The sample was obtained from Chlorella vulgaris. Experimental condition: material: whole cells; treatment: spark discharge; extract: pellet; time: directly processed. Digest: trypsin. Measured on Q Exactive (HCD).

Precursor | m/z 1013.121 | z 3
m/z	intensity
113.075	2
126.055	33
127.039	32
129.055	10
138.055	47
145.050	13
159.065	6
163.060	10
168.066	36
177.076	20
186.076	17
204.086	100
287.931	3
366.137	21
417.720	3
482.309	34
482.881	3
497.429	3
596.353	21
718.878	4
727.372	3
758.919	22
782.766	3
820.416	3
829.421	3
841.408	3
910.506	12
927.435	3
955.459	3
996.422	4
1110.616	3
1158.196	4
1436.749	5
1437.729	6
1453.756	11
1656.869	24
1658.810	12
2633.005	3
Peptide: AN[Glycan:HexNAc3Hex6]ASSLNTVNPPLR at M+2
Estimated probability: 0.90
Other candidates: -
Modifications: an N-glycan of composition HexNAc3Hex6 on N2; Cleavages seen: 4 of 13; Protein match: Laccase (D9Q98_003623, A0A9D4YZ51); Position in protein: 622-635; Neutral mass: 3036.341 Da (M+2 peak); Order not shown by the fragments: A1-S4, S5-L6, N7-V9, P11-R14
Fragment assignments:
ion	m/z
y4	482.309
y5	596.353
y8	910.506
y10	1110.616
b9-NH3	841.408
b10-NH3	955.459
HexNAc fragment oxonium	138.055
HexNAc-2H2O oxonium	168.066
HexNAc-H2O oxonium	186.076
HexNAc oxonium	204.086
HexHexNAc oxonium	366.137
Y0	1453.756
Y1	1656.869